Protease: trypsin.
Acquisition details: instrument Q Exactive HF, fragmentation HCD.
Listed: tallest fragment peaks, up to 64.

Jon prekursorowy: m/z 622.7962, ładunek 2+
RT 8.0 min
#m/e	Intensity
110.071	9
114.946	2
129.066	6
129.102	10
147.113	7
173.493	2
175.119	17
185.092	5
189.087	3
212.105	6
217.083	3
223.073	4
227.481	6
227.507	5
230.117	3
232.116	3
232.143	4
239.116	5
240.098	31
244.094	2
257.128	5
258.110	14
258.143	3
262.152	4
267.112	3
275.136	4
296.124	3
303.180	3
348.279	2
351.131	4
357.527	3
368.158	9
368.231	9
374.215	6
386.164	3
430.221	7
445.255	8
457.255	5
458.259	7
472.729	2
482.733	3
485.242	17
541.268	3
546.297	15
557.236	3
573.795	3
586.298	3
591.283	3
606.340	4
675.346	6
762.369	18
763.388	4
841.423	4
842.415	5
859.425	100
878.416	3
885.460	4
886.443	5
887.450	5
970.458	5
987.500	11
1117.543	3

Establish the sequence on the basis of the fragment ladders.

Charge 2+ and m/z 622.7962 put the neutral mass of the precursor at 1243.578 Da.

Stepping through the y ions from the C-terminus, beginning from water plus a proton (19.018):
y1 175.119: +156.101 = R
y2 303.180: +128.061 = Q
y3 374.215: +71.035 = A
y4 445.255: +71.040 = A
y5 546.297: +101.042 = T
y6 675.346: +129.049 = E
y7 762.369: +87.023 = S
y8 859.425: +97.056 = P
y9 987.500: +128.075 = Q
Spacing between the final y ion and MH+: 257.09 = a gap that fits C(+57.02) + P, or E + Q (order open)

b ladder as read from the N-terminus, with a proton (1.007) as the base:
b2 258.110: +257.103 = a gap that fits A + W, or C(+57.02) + P, or E + Q (order open)
b3 386.164: +128.054 = Q

Putting the steps together: [257.103 Da]QPSETAAQR. This is not a full sequence.

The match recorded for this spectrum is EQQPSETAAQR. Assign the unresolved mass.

257.103 Da is EQ, whose residues add up to 257.101.
Peptide mass: 1243.579 Da (calculated).

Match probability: 0.99
Identified fragments: 175.119: y1, 185.092: PS internal, 189.087: SE-28 internal, 217.083: SE internal, 230.117: a2, 240.098: b2-18, 257.128: QQ internal, 258.110: b2, 303.180: y2, 368.158: b3-18, 374.215: y3, 386.164: b3, 430.221: y8(2+), 445.255: y4, 485.242: y9-18(2+), 546.297: y5, 675.346: y6, 762.369: y7, 841.423: y8-18, 842.415: y8-17, 859.425: y8, 970.458: y9-17, 987.500: y9